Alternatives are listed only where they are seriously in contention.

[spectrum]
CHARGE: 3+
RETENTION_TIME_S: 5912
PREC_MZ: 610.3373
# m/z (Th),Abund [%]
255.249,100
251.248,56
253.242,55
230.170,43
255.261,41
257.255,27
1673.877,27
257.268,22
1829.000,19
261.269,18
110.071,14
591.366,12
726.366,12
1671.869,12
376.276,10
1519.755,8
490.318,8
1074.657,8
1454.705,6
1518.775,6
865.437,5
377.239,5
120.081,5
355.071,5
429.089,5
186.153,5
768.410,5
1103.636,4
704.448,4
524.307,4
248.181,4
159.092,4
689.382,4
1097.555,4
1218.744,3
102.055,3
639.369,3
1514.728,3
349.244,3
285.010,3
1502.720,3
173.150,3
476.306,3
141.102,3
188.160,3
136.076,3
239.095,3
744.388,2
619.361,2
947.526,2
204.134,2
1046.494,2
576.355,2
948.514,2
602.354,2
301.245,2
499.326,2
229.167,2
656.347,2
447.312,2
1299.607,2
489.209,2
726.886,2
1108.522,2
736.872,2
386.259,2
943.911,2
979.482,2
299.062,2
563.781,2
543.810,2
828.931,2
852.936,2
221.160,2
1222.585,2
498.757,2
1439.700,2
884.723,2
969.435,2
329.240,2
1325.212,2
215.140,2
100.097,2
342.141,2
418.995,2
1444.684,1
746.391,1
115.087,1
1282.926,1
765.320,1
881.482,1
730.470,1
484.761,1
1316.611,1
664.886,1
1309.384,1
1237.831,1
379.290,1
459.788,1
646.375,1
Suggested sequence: [TMT6plex]-FFSDRNELTNK[TMT6plex] - high
Formula: C76[13C]8H131N19[15N]2O24
Calculated monoisotopic mass: 1827.9885 Da
Precursor error: +0.9 ppm
Explained intensity: 21%
Cleavages seen: 8 of 10
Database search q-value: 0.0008
Protein match: Isoleucine--tRNA ligase cytoplasmic ubiquitin-like domain-containing protein (A0A3Q2DHZ2)
Protein positions: 238-248
Stretches of unproven order: S3-D4, R5-N6
Annotation: y1 at 376.276, y2 at 490.318, y3 at 591.366, y4 at 704.448, y7 at 1103.636, y10++ at 726.886, b1 at 377.239, b2 at 524.307, b4 at 726.366, b6++ at 498.757, y7-NH3++ at 543.810, b5-NH3 at 865.437, b6-NH3 at 979.482, b7-NH3 at 1108.522, a1 at 349.244, precursor at 1829.000, immonium E at 102.055, immonium F at 120.081, whole tag at 230.170

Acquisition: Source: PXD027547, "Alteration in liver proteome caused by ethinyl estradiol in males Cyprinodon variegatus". Derived from Cyprinodon variegatus. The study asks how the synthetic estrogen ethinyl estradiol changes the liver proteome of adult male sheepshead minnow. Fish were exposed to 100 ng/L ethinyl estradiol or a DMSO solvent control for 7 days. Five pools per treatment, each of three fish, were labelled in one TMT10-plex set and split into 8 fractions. Sample conditions: run type: fraction series; material: liver; sex: male; TMT mix: 5 ethinyl estradiol 100 ng/L pools and 5 solvent control (DMSO) pools; time: 7 days exposure. Proteolytic enzyme: trypsin. Instrument: LTQ Orbitrap Elite.